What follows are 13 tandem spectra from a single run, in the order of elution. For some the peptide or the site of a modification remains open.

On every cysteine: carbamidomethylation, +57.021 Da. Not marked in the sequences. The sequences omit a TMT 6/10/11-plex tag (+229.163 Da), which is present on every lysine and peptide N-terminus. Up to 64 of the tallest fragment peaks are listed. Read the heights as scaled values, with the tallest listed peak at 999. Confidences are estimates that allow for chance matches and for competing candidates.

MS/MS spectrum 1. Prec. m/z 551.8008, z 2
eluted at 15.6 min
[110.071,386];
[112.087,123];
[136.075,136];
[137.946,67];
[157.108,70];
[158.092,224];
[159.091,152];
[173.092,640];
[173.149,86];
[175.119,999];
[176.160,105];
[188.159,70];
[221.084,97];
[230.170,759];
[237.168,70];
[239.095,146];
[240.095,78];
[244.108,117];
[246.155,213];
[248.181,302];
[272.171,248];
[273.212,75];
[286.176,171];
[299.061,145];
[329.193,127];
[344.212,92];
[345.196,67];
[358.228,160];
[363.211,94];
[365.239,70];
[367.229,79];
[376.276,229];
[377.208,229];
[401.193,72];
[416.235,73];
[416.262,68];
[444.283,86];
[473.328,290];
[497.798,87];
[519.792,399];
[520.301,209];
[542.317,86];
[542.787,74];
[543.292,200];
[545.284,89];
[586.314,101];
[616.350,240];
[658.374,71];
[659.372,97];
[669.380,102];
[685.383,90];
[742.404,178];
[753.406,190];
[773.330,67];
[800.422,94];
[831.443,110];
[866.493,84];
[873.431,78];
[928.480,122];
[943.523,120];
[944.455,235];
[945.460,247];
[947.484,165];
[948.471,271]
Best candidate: QNNVGWR
Confidence: favoured, 75%
Other possibilities: anything else [outside chance, 25%]
Assigned peaks: Imm-R-NH3 112.087; y1-H2O 157.108; y1-NH3 158.092; Imm-W 159.091; y1 175.119; whole tag 230.170; b1 358.228; y3-NH3 401.193; precursor-NH3^2+ 543.292; b3 586.314; b4 685.383; b5 742.404; b6 928.480

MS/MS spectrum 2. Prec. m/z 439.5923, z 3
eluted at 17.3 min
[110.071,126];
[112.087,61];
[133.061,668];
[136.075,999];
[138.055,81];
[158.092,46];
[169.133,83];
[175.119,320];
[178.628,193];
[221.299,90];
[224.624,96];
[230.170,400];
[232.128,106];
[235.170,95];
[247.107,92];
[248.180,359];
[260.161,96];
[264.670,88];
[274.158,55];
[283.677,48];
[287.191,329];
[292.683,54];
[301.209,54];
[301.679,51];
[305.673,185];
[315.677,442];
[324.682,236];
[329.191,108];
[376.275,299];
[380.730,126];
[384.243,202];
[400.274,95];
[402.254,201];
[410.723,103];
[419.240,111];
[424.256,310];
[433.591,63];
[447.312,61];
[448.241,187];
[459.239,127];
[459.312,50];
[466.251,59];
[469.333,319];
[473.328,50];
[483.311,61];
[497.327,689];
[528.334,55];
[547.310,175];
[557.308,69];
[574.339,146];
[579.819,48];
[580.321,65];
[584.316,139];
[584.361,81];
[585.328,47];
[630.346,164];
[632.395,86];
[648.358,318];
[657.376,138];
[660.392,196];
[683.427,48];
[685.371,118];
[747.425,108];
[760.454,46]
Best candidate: unknown

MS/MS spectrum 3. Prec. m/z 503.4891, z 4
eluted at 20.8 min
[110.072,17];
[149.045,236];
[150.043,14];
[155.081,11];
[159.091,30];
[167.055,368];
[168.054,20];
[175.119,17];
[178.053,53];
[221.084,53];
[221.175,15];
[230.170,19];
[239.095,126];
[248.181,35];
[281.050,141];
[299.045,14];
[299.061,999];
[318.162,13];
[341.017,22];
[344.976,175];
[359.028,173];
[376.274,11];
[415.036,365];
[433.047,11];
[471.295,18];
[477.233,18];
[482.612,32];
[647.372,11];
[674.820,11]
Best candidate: unidentified

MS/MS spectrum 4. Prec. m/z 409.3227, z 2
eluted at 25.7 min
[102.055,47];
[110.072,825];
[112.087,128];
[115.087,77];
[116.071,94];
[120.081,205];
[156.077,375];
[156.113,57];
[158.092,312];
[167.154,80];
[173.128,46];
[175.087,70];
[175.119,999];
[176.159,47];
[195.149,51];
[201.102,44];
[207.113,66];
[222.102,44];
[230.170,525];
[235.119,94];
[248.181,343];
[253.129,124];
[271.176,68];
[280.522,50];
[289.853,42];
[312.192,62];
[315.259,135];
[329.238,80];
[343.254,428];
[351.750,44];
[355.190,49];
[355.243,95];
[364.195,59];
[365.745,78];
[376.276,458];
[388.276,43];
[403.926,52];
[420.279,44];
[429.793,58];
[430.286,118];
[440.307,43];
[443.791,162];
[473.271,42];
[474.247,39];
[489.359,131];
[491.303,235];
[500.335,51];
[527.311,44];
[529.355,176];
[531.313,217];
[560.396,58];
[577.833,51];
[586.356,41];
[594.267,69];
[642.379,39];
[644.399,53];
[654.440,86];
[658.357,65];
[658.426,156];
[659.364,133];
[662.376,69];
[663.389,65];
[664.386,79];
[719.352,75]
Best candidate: unassigned

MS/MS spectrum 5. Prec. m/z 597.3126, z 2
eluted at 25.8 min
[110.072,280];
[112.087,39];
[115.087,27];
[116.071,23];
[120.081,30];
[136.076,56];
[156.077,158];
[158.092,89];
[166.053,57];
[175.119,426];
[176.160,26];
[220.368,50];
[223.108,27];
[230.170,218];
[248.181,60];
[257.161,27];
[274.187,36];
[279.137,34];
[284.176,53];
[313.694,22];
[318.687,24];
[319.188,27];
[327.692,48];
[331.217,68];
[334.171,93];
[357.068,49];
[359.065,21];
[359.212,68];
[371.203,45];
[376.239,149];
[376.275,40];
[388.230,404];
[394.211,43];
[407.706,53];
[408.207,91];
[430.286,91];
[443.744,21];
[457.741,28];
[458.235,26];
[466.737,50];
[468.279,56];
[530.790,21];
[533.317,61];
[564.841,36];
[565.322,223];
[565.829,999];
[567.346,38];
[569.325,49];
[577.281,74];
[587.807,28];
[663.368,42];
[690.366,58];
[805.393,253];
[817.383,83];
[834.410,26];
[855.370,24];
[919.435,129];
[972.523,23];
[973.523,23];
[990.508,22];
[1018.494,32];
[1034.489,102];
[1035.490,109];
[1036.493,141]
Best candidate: no peptide assigned

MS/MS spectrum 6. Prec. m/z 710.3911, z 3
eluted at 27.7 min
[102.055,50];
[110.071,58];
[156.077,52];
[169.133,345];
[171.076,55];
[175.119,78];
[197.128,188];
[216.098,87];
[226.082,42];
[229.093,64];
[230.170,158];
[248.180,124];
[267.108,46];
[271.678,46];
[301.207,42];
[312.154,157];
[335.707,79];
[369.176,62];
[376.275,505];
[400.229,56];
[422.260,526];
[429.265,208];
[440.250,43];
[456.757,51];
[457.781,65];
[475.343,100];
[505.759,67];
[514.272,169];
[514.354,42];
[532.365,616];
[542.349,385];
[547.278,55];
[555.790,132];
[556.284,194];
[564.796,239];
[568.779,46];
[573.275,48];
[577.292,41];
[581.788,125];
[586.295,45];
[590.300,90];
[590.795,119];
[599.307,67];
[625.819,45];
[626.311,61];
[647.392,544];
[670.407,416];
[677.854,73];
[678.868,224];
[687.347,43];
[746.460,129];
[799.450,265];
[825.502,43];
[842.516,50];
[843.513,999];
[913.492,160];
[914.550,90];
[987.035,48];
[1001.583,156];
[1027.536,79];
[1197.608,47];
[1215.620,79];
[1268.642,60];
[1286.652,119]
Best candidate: unassigned

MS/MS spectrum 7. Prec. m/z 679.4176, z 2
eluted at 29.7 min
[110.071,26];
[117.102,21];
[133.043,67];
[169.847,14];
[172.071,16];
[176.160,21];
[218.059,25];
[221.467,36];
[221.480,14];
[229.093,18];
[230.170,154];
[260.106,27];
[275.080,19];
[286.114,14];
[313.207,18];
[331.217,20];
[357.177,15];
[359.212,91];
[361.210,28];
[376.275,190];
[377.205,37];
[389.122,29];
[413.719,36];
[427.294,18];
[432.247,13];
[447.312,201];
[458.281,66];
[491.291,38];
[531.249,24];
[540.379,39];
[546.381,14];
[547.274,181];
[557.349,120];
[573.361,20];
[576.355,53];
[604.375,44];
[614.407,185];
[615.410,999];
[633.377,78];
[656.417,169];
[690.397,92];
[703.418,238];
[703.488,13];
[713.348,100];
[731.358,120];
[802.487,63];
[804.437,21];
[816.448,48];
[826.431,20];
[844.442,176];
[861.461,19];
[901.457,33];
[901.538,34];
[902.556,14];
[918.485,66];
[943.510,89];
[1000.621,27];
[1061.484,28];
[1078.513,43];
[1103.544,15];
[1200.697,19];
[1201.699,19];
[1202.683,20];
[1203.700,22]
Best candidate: EVAPREAK
Confidence: uncertain, 60%
Other possibilities: anything else [uncertain, 40%]
Assigned peaks: whole tag 230.170; a1 331.217; b1 359.212; y1 376.275; y2 447.312; b2 458.281; y3 576.355

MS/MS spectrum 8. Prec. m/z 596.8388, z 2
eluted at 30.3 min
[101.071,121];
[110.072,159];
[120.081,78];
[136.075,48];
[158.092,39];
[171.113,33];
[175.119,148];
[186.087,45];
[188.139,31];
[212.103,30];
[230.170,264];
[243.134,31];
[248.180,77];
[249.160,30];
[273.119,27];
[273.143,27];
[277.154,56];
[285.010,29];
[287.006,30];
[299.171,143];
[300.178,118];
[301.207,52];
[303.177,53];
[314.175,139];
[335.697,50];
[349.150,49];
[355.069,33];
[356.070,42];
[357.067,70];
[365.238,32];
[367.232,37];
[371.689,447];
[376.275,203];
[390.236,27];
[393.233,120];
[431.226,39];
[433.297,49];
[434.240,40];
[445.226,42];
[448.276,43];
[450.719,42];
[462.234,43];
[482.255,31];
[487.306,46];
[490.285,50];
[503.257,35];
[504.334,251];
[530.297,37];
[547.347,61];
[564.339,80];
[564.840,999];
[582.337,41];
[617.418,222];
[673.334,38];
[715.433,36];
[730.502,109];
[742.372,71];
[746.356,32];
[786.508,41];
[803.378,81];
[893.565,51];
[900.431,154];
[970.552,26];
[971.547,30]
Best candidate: AFVPAVM[+15.9949]GR
Confidence: uncertain, 55%
Other possibilities: anything else [uncertain, 45%]
Assigned peaks: Imm-F 120.081; y1-NH3 158.092; y1 175.119; whole tag 230.170; b1 301.207; b2 448.276; b3 547.347; precursor-CH4SO^2+ 564.840; y6-CH4SO 582.337; b5 715.433
Probably co-isolated: YPHDFPGGWAEQR (3+), giving y2 303.177; b2 490.285; y4 503.257; b4 742.372; y6 746.356; y7 803.378; y8 900.431

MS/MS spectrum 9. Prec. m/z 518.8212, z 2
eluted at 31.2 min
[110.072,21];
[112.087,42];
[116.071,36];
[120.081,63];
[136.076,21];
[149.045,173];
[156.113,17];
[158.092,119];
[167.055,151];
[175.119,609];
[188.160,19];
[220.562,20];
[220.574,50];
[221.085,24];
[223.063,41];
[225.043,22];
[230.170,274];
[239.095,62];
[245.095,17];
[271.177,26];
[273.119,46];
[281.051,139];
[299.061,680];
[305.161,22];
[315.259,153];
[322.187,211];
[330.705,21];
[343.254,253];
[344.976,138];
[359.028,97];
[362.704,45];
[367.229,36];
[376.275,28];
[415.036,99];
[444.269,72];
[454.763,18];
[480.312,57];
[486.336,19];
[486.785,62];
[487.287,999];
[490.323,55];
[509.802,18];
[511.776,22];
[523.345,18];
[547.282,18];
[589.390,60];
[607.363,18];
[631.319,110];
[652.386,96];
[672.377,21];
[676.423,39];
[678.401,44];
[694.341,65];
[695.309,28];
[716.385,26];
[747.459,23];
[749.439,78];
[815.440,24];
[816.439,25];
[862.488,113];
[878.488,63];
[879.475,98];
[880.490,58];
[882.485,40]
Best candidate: LTYAALR
Confidence: favoured, 75%
Other possibilities: anything else [outside chance, 25%]
Assigned peaks: Imm-R-NH3 112.087; Imm-Y 136.076; y1-NH3 158.092; y1 175.119; whole tag 230.170; y2-NH3 271.177; a1 315.259; b1 343.254; b3 607.363; b4 678.401; b5 749.439
Probably co-isolated: LFVSADR (2+), giving b2 490.323; y5 547.282; b3 589.390; b4 676.423; b5 747.459; b6 862.488

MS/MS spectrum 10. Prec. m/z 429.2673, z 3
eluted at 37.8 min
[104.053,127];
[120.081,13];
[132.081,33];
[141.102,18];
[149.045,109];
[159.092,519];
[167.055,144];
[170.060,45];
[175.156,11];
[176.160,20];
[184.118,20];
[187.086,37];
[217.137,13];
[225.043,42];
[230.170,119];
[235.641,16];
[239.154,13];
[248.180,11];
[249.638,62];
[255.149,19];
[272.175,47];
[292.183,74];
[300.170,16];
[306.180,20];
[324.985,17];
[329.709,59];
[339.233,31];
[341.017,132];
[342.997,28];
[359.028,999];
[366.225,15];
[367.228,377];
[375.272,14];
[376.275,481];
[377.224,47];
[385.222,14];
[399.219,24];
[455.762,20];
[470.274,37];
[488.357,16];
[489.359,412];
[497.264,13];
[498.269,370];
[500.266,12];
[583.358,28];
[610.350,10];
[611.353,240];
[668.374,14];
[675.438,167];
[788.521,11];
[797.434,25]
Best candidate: none found

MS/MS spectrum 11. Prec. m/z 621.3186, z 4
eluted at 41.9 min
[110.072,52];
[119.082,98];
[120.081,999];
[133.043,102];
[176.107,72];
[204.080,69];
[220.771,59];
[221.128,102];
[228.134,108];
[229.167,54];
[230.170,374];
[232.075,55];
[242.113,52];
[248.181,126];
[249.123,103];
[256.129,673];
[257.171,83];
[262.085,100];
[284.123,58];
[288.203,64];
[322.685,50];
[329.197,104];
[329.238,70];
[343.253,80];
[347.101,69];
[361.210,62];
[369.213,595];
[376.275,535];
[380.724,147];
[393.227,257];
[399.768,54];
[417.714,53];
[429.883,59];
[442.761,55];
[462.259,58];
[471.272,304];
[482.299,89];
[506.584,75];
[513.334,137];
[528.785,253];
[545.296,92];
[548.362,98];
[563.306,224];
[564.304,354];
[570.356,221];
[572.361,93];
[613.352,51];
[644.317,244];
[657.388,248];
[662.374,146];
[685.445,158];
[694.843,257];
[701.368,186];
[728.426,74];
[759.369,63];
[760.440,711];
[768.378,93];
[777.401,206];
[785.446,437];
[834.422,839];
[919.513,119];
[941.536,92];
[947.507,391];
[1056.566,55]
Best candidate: no reliable match

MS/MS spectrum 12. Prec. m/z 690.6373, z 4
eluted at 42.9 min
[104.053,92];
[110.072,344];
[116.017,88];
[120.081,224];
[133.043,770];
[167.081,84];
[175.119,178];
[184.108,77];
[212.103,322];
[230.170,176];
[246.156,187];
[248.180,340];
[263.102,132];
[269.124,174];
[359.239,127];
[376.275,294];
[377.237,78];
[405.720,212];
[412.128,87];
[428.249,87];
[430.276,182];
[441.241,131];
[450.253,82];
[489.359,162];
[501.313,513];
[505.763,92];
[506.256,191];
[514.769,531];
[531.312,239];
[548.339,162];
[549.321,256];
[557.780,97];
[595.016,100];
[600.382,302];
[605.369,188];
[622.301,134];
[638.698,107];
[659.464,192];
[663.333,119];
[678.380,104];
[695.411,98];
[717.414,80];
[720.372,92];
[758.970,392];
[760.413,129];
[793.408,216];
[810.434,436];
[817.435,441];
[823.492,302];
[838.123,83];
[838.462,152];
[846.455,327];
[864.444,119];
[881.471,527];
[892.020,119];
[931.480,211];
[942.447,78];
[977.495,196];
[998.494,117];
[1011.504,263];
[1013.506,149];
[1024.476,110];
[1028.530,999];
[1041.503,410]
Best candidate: FKFKFDACPNGCVAAIAR
Confidence: secure, 99%
Modified residues: only the fixed ones
Elemental formula: C117[13C]12H202N29[15N]3O30S2
Order taken from the database: F3-C8
Assigned peaks: Imm-F 120.081; Imm-C(cam) 133.043; y1 175.119; whole tag 230.170; y2 246.156; int. PNG 269.124; y3 359.239; b1 377.237; y4 430.276; y5 501.313; y10-NH3^2+ 506.256; y10^2+ 514.769; y6 600.382; y7 760.413; y8 817.435; y9 931.480; y10-NH3 1011.504; y16^2+ 1013.506; y10 1028.530

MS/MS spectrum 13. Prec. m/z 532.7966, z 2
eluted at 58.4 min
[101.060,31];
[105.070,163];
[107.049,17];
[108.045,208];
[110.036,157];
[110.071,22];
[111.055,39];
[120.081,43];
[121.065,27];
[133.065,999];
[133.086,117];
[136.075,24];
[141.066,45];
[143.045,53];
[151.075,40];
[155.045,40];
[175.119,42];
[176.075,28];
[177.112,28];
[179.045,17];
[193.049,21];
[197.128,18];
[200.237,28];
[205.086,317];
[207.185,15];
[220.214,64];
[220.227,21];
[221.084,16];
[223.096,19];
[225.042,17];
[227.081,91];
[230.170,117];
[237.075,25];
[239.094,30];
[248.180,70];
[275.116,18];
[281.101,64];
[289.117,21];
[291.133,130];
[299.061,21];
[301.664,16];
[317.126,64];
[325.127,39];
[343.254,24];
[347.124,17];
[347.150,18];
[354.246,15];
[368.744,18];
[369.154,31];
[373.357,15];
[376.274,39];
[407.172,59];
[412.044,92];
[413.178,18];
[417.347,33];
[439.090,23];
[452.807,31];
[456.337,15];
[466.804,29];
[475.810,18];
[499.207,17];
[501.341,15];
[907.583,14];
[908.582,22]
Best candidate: no peptide assigned

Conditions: Material from Oceanidesulfovibrio marinus was analysed. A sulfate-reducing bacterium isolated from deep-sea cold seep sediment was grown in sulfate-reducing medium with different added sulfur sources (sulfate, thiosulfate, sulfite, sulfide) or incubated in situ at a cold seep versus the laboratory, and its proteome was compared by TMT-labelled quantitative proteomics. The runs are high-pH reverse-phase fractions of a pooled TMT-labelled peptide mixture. Sample details: run type: fraction series; strain: CS1; material: cells. The proteins underwent trypsin digestion. How were the spectra acquired? On Q Exactive Plus, using HCD.